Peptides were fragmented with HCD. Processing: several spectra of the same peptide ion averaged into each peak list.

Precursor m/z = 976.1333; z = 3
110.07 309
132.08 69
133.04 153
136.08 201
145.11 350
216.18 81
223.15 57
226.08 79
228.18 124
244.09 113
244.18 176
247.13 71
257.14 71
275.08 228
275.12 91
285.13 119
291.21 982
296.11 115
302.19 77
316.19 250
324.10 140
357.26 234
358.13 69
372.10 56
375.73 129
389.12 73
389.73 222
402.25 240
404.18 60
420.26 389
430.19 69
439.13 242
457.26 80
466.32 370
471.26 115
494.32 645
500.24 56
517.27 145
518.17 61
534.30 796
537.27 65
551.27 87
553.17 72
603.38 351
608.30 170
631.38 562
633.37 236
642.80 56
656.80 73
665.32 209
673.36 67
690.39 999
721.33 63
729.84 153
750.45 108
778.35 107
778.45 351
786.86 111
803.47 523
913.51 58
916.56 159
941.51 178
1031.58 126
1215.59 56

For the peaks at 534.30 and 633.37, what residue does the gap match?
A gap of 99.07 fits valine (V), residue mass 99.07.

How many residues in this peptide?
Residues: 21.

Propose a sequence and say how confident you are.
- [iTRAQ4plex]-VLHHFYC[Carbamidomethyl]NNENC[Carbamidomethyl]YDILGVNEK[iTRAQ4plex] (99%)

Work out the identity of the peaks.
291.21,y1
420.26,y2
534.30,y3
633.37,y4
690.39,y5
803.47,y6
916.56,y7
1031.58,y8
244.18,b1
357.26,b2
494.32,b3
631.38,b4
316.19,b4++
778.45,b5
389.73,b5++
941.51,b6
471.26,b6++
551.27,b7++
1215.59,b8
608.30,b8++
665.32,b9++
729.84,b10++
786.86,b11++
402.25,y2-H2O
517.27,y3-NH3
673.36,y5-NH3
656.80,b9-NH3++
721.33,b10-NH3++
778.35,b11-NH3++
216.18,a1
466.32,a3
603.38,a4
750.45,a5
913.51,a6
226.08,int(NE-H2O)
244.09,int(NE)
247.13,int(HH-CO)
257.14,int(HF-CO)
275.08,int(C[Carbamidomethyl]N)
275.12,int(HH)
285.13,int(HF)
296.11,int(YC[Carbamidomethyl]-CO)
324.10,int(YC[Carbamidomethyl])
358.13,int(NNE)
389.12,int(C[Carbamidomethyl]NN)
439.13,int(C[Carbamidomethyl]YD)
518.17,int(C[Carbamidomethyl]NNE)
553.17,int(NC[Carbamidomethyl]YD)
110.07,imm(H)
133.04,imm(C(cam))
136.08,imm(Y)
145.11,whole tag

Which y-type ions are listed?
y1, y2, y3, y4, y5, y6, y7 and y8.

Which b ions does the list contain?
b1, b2, b3, b4, b5, b6, b7, b8, b9, b10 and b11.

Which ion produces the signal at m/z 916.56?
Identity of m/z 916.56: y7 - the last 7 residues (ILGVNEK), charge 1+.